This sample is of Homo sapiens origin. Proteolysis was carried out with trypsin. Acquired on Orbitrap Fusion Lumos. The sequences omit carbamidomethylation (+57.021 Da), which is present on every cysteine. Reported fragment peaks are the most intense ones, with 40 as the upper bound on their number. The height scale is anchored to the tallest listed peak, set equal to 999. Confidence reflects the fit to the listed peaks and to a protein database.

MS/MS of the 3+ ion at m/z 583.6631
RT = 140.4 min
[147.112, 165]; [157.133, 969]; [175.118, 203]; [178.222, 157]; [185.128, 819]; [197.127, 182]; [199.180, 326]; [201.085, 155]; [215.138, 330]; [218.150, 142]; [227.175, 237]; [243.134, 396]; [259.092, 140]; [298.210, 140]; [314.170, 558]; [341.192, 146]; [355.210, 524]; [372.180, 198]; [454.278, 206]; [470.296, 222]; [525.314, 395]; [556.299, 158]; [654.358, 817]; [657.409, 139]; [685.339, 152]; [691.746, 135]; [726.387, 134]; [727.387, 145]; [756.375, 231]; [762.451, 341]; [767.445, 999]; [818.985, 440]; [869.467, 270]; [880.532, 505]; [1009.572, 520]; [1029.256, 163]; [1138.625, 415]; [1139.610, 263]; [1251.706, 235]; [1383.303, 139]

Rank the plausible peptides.
* LALAELEELLEAVHAK (confidence 99%)

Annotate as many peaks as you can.
767.445 -> y7+, 157.133 -> a2+, 185.128 -> b2+, 654.358 -> y6+, 314.170 -> int(LAE), 355.210 -> y3+, 1009.572 -> y9+, 880.532 -> y8+, 1138.625 -> y10+, 243.134 -> int(EL), 525.314 -> y5+, 215.138 -> int(EL-CO), 199.180 -> int(LL-CO), 869.467 -> b8+, 227.175 -> int(LL), 1251.706 -> y11+, 454.278 -> y4+, 372.180 -> int(ELE), 147.112 -> y1+, 201.085 -> int(AE), 218.150 -> y2+, 259.092 -> int(EE), 298.210 -> b3+, 726.387 -> y13++

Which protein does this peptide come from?
KICSTOR complex protein SZT2 (SZT2, Q5T011), residues 3299 to 3314.

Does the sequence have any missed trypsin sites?
No, none.